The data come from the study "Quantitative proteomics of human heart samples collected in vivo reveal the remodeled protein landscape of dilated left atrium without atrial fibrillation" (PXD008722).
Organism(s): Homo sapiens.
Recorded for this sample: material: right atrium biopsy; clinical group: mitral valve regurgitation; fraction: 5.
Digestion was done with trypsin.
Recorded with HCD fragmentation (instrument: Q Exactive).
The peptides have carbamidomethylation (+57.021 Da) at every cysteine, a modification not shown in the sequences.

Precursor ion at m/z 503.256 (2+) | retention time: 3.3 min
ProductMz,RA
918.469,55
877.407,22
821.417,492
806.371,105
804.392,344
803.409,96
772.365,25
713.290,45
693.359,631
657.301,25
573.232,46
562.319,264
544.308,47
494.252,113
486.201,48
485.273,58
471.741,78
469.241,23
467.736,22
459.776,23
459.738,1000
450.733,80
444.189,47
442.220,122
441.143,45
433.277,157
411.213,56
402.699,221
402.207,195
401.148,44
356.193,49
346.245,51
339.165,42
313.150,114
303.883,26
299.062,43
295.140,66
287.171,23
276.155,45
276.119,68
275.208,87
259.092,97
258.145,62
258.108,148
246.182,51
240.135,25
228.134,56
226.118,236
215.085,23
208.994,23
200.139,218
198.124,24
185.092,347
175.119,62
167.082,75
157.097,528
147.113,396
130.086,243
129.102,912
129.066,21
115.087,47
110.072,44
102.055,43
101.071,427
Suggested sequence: SPQMESAKK (confident)
Modifications: none
Chemical formula: C41H72N12O15S
Calculated mass: 1004.4961 Da
Explained intensity: 84%
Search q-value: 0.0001
Species: Homo sapiens
Neutral mass: 1004.497 Da
Peak annotations: 101.071 = Imm-Q, 102.055 = Imm-E, 129.102 = y1-H2O, 130.086 = y1-NH3, 147.113 = y1, 157.097 = a2, 167.082 = b2-H2O, 185.092 = b2, 198.124 = int(PQ-CO), 200.139 = int(AK), 226.118 = int(PQ), 275.208 = y2, 287.171 = int(SAK), 295.140 = b3-H2O, 313.150 = b3, 346.245 = y3, 402.207 = y7-H2O++, 402.699 = y7-NH3++, 411.213 = y7++, 433.277 = y4, 444.189 = b4, 450.733 = y8-H2O++, 459.738 = y8++, 486.201 = int(PQME), 494.252 = parent-H2O++, 544.308 = y5-H2O, 562.319 = y5, 573.232 = b5, 693.359 = y6, 713.290 = b7-H2O, 803.409 = y7-H2O, 804.392 = y7-NH3, 821.417 = y7, 918.469 = y8